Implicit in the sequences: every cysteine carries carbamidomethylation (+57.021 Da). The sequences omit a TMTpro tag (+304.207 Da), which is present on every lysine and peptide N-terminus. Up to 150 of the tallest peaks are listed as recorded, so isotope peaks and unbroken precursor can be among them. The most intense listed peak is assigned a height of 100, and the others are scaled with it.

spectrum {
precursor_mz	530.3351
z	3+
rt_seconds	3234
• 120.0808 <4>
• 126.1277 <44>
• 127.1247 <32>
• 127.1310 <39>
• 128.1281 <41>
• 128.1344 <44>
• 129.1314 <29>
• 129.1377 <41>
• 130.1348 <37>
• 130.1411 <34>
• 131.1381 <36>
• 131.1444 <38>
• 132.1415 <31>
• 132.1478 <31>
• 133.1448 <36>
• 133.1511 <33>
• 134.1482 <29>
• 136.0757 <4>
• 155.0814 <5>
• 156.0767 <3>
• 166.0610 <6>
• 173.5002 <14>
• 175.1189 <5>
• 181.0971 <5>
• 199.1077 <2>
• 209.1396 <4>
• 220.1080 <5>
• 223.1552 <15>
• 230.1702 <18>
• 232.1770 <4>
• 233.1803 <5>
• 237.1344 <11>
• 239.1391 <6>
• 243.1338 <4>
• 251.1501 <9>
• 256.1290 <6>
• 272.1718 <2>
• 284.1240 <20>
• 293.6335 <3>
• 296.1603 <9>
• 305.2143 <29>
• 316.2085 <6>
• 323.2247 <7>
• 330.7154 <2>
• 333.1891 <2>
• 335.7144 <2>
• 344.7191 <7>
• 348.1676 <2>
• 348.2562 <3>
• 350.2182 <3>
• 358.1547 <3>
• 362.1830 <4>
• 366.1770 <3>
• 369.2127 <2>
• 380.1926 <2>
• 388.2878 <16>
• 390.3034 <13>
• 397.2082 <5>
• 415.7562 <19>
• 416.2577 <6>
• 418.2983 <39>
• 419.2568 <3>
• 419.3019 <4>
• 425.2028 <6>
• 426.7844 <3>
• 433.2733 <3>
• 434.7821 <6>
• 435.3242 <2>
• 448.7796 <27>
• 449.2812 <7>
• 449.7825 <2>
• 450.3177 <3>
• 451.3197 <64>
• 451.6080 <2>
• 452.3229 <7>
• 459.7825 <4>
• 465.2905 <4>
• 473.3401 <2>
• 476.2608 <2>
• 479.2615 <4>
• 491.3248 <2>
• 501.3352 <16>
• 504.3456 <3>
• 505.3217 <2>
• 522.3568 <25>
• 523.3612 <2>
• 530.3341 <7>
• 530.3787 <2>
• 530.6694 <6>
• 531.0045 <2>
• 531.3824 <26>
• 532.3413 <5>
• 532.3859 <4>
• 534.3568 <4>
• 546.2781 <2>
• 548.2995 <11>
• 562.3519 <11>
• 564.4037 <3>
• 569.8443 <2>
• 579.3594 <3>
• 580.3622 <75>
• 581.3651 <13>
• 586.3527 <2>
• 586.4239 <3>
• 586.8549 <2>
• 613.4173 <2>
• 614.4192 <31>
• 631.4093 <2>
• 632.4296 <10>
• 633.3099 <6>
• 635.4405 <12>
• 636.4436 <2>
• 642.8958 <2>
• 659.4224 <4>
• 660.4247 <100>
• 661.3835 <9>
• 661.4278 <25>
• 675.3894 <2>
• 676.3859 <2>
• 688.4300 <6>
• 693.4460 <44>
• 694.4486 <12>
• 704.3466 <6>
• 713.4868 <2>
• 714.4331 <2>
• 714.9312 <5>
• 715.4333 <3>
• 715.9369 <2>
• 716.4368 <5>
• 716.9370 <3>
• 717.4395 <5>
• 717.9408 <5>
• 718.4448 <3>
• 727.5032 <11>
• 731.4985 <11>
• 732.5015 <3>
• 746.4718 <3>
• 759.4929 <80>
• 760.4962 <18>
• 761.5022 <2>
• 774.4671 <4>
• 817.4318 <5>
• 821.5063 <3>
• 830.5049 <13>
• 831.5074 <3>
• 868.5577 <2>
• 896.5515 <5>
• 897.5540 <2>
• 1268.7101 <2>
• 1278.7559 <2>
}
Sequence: IIEVHIEK 99%
PTMs: only the fixed ones | Error: -0.7 ppm | Cleavages seen: 6 of 7 | Measured neutral mass: 1587.983 Da | Residues whose order the peaks leave open: I2-E3
Ion assignments: 126.1277 [reporter] | 127.1247 [reporter] | 127.1310 [reporter] | 128.1281 [reporter] | 128.1344 [reporter] | 129.1314 [reporter] | 129.1377 [reporter] | 130.1348 [reporter] | 130.1411 [reporter] | 131.1381 [reporter] | 131.1444 [reporter] | 132.1415 [reporter] | 132.1478 [reporter] | 133.1448 [reporter] | 133.1511 [reporter] | 134.1482 [reporter] | 209.1396 [VH-CO internal] | 223.1552 [HI-CO internal] | 237.1344 [VH internal] | 243.1338 [IE internal] | 251.1501 [HI internal] | 305.2143 [cleaved tag] | 348.1676 [EVH-H2O internal] | 350.2182 [VHI internal] | 362.1830 [HIE-H2O internal] | 366.1770 [EVH internal] | 380.1926 [HIE internal] | 390.3034 [a1] | 415.7562 [y4^2] | 416.2577 [y4^2+i] | 418.2983 [b1] | 419.3019 [b1+i] | 448.7796 [b5^2] | 449.2812 [b5^2+i] | 449.7825 [b5^2+2i] | 451.3197 [y1] | 452.3229 [y1+i] | 465.2905 [y5^2] | 479.2615 [IEVH internal] | 505.3217 [b6^2] | 530.3341 [precursor^3] | 530.6694 [precursor^3+i] | 531.0045 [precursor^3+2i] | 562.3519 [y2-H2O] | 569.8443 [b7^2] | 580.3622 [y2] | 581.3651 [y2+i] | 586.3527 [y7^2] | 586.8549 [y7^2+i] | 632.4296 [a3] | 660.4247 [b3] | 661.4278 [b3+i] | 693.4460 [y3] | 694.4486 [y3+i] | 731.4985 [a4] | 732.5015 [a4+i] | 759.4929 [b4] | 760.4962 [b4+i] | 761.5022 [b4+2i] | 830.5049 [y4] | 831.5074 [y4+i] | 868.5577 [a5] | 896.5515 [b5] | 897.5540 [b5+i]

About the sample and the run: This sample is of Rattus norvegicus origin. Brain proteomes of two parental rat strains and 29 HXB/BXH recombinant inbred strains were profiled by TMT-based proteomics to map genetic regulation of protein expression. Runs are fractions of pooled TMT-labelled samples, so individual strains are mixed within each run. Sample conditions: material: whole brain. Digestion protease: trypsin. Acquisition: HCD on Orbitrap Fusion.